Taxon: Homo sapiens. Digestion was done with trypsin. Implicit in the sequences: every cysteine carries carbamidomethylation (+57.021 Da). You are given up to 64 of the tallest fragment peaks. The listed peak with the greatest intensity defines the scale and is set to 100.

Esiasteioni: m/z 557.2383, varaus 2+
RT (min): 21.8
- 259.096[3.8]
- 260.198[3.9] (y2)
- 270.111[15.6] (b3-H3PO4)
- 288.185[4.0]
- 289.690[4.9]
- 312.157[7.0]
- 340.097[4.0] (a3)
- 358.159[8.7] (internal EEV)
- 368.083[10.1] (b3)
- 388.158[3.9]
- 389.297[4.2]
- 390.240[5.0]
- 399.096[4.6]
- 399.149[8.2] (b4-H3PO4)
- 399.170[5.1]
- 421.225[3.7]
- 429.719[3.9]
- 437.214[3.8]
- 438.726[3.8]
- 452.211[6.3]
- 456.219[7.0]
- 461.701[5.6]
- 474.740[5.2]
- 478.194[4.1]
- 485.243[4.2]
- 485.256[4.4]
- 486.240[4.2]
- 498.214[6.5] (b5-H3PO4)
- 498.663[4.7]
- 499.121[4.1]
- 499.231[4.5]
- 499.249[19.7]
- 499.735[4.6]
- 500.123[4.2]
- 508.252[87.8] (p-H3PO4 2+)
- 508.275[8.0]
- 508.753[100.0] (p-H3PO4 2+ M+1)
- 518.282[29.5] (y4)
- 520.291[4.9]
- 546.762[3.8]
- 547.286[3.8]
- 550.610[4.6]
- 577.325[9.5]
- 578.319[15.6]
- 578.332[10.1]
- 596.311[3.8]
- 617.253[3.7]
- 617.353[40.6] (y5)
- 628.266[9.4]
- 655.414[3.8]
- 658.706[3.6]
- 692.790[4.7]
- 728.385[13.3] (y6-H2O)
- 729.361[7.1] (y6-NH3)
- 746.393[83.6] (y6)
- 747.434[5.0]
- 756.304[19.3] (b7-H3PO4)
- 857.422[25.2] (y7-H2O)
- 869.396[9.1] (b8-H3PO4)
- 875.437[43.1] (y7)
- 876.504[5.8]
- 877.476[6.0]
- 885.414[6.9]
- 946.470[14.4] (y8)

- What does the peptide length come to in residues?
  9 residues in total.

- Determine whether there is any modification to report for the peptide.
  Yes, it bears phosphorylation on S1.

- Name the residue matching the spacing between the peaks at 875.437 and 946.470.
  The gap amounts to 71.033; the matching residue is alanine (A) at residue mass 71.037.

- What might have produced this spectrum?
  S[+79.9663]AEEVEEIK
Match confidence: very strong

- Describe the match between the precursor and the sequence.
  Calculated m/z: 557.2392; error: -1.6 ppm.

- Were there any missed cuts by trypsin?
  There are none.

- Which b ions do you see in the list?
  b3.